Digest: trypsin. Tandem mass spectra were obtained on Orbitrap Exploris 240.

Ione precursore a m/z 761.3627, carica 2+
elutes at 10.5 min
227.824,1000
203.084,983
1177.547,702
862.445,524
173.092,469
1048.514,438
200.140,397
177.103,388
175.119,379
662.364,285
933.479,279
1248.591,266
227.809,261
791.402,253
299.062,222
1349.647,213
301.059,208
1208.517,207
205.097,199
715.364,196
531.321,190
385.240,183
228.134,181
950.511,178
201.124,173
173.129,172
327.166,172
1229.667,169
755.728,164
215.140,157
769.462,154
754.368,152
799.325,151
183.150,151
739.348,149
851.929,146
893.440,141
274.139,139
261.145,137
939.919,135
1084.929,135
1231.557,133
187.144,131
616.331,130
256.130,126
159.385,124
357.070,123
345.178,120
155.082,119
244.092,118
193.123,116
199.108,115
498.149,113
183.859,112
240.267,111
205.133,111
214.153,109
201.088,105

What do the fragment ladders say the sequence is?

With a charge of 2+, the precursor at m/z 761.3627 amounts to 1520.711 Da as a neutral molecule.

The y ions, taken from the C-terminus, build up from water plus a proton (19.018):
y1 175.119: +156.101 = R
y ion 531.321: +356.202 = an unread stretch
y ion 662.364: +131.043 = M
y ion 791.402: +129.038 = E
y ion 862.445: +71.043 = A
y ion 933.479: +71.034 = A
y ion 1048.514: +115.035 = D
y ion 1177.547: +129.033 = E
y ion 1248.591: +71.044 = A
y ion 1349.647: +101.056 = T
The whole peptide (MH+) lies 172.07 above the last y ion, matching a gap that may be A + T (this step gives no order)

b fragments, read from the N-terminus, starting with one proton (1.007):
b2 173.092: +172.085 = a gap that may be A + T (this step gives no order)
b3 274.139: +101.047 = T
b4 345.178: +71.039 = A

Putting the steps together: <gap 172.085>TAEDAAEM<gap 356.202>R. This is not a full sequence.

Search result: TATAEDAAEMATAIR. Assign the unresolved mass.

The gap of 172.085 is TA, calculated 172.085.
The gap of 356.202 is ATAI, calculated 356.206.
The peptide's calculated mass is 1520.714 Da.

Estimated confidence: 99%
Fragment ions: 155.082 = b2-H2O, 173.092 = b2, 175.119 = y1, 256.130 = b3-H2O, 274.139 = b3, 327.166 = b4-H2O, 345.178 = b4, 531.321 = y5, 662.364 = y6, 791.402 = y7, 862.445 = y8, 933.479 = y9, 1048.514 = y10, 1177.547 = y11, 1231.557 = y12-NH3, 1248.591 = y12, 1349.647 = y13